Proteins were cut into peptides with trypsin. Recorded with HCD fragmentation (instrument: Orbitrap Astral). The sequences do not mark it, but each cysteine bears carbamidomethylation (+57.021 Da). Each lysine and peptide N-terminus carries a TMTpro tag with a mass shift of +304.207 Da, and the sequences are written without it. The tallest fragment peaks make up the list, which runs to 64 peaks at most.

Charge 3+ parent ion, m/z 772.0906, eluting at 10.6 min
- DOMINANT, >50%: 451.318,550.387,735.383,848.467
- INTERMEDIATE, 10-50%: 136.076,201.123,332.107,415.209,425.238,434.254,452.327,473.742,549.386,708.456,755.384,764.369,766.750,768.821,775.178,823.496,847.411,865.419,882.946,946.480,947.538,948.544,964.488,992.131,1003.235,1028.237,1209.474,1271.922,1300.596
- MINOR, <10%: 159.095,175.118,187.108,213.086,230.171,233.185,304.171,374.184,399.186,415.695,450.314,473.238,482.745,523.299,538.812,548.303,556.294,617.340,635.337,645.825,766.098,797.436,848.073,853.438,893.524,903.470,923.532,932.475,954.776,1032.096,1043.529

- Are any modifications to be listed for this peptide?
  Modifications to report: none.

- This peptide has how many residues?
  It has 16 residues.

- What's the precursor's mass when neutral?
  Evaluating 3 × (m/z − 1.00728) gives 2313.250 Da.

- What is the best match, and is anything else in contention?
  ENSETVVTGSLDDLVK
Confidence: 99%

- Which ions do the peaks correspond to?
  434.25: b1
451.32: y1
538.81: y7-17^2+
548.30: b2
550.39: y2
635.34: b3
764.37: b4
847.41: b5-18
865.42: b5
893.52: y5
946.48: b6-18
964.49: b6
Likely co-fragmented peptide: SEVDIVVSEDLNGTVK, 3+, precursor 771.43. Ions: y4 708.46, b4 735.38, b5 848.47, b6 947.54